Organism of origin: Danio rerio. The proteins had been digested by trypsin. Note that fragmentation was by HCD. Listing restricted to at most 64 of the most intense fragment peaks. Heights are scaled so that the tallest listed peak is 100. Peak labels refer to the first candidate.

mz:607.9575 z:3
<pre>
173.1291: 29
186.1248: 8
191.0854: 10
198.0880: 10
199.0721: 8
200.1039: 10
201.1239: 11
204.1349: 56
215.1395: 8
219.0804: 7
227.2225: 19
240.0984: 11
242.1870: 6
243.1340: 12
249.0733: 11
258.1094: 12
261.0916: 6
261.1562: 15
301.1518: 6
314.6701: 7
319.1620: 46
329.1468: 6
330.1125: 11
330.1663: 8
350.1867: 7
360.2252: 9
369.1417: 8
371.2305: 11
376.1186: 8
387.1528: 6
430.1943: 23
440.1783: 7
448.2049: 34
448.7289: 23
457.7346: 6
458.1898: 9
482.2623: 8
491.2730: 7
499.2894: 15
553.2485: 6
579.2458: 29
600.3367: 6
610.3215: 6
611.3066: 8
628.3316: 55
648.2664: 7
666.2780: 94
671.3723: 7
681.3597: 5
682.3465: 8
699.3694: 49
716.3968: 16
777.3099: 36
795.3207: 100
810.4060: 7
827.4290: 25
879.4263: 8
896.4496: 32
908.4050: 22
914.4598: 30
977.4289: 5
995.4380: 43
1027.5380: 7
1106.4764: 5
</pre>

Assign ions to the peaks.
173.1291 is int SL-CO, 186.1248 is y2-H2O, 191.0854 is int SM-CO, 200.1039 is int AQ, 201.1239 is int SL, 204.1349 is y2, 215.1395 is int IE-CO, 219.0804 is int SM, 240.0984 is int EQ-H2O, 242.1870 is b2, 243.1340 is int IE, 258.1094 is int EQ, 261.0916 is int ME, 301.1518 is y3-H2O, 314.6701 is b5^2, 319.1620 is y3, 329.1468 is int QEA, 330.1663 is int SLE, 350.1867 is b6^2, 369.1417 is int EQE-H2O, 371.2305 is b3, 376.1186 is int MED, 387.1528 is int EQE, 430.1943 is y4-H2O, 448.2049 is y4, 448.7289 is b8-H2O^2, 457.7346 is b8^2, 458.1898 is int EQEA, 482.2623 is b4-NH3, 499.2894 is b4, 553.2485 is y10-H2O^2, 579.2458 is y5, 600.3367 is a5, 610.3215 is b5-H2O, 611.3066 is b5-NH3, 628.3316 is b5, 648.2664 is y6-H2O, 666.2780 is y6, 671.3723 is a6, 681.3597 is b6-H2O, 682.3465 is b6-NH3, 699.3694 is b6, 777.3099 is y7-H2O, 795.3207 is y7, 810.4060 is b7-NH3, 827.4290 is b7, 896.4496 is b8-H2O, 908.4050 is y8, 914.4598 is b8, 977.4289 is y9-H2O, 995.4380 is y9, 1027.5380 is b9, 1106.4764 is y10-NH3

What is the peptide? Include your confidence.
{"KIEQEAQSLESMEDGK": "almost certain"}

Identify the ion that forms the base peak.
It is y7 at m/z 795.3207: the last 7 residues (ESMEDGK), charge 1+.